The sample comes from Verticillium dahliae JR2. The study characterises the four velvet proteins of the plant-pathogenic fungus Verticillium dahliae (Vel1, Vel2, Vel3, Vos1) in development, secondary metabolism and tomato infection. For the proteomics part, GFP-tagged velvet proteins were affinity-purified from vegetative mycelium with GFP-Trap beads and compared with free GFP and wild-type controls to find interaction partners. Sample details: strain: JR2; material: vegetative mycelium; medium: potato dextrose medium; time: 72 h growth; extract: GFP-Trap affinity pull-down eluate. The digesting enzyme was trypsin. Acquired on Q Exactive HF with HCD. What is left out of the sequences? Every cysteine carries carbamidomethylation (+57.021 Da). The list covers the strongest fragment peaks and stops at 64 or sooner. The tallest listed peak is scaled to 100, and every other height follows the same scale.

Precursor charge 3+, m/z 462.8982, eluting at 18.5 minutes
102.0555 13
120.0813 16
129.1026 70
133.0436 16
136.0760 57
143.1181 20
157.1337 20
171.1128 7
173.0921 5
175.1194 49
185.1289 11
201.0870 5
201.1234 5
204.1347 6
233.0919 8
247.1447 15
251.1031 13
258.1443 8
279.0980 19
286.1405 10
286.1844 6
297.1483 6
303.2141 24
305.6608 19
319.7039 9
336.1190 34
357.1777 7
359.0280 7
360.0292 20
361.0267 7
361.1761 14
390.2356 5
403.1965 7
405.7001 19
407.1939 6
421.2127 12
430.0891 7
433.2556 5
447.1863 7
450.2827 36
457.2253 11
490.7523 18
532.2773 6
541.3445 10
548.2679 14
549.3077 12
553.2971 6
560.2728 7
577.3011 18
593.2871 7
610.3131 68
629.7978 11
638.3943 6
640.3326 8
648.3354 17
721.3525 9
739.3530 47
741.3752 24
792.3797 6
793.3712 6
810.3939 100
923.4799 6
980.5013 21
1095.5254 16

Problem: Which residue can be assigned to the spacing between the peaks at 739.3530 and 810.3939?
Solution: Peak-to-peak difference 71.0409; matches alanine (A), residue mass 71.0371.

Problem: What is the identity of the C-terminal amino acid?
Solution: Arginine (R)

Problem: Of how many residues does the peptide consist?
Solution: 11 residues.

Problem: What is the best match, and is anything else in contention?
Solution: KYDGIAECFKR
Est. probability: 99%

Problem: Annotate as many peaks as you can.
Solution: y1 (175.1194), y2 (303.2141), y3 (450.2827), y4 (610.3131), y4(2+) (305.6608), y5 (739.3530), y6 (810.3939), y6(2+) (405.7001), y7 (923.4799), y8 (980.5013), y8(2+) (490.7523), y9 (1095.5254), y9(2+) (548.2679), y10(2+) (629.7978), b3 (407.1939), b5 (577.3011), b6 (648.3354), y2-NH3 (286.1844), y3-NH3 (433.2556), y4-NH3 (593.2871), y4-NH3(2+) (297.1483), y5-H2O (721.3525), y5-H2O(2+) (361.1761), y6-H2O (792.3797), y6-NH3 (793.3712), b4-NH3 (447.1863), b5-NH3 (560.2728), a5 (549.3077), precursor-NH3(3+) (457.2253), GI-CO internal (143.1181), IA-CO internal (157.1337), GI internal (171.1128), AE-CO internal (173.0921), IA internal (185.1289), AE internal (201.0870), YD-CO internal (251.1031), YD internal (279.0980), DGI internal (286.1405), YDG internal (336.1190), DGIA internal (357.1777), immonium E (102.0555), immonium F (120.0813), immonium C(cam) (133.0436), immonium Y (136.0760)

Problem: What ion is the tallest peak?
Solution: m/z 810.3939 is y6: the last 6 residues (AECFKR), charge 1+.

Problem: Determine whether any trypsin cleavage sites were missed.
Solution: missed=2; after K1 and K10.

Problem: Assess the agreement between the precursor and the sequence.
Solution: The theoretical m/z is 462.8993, which gives an error of -2.4 ppm.

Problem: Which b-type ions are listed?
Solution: b3, b5 and b6.